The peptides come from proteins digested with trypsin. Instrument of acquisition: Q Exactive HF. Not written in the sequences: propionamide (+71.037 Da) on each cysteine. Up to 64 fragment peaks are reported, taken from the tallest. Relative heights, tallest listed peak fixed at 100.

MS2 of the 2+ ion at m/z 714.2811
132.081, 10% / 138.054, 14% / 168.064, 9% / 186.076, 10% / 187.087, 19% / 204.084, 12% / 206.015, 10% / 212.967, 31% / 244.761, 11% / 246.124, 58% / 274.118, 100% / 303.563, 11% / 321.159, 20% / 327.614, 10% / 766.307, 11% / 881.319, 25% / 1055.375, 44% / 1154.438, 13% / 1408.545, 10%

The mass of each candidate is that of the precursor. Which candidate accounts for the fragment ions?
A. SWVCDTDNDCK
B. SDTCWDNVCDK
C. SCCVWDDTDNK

Option: A; peptide: SWVCDTDNDCK. The number of matched b and y ions is 6 for A, 0 for B and 0 for C.

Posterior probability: 99%
Assigned peaks: {"y2": 321.159, "y6": 766.307, "y7": 881.319, "y8": 1055.375, "y9": 1154.438, "b2": 274.118, "a2": 246.124}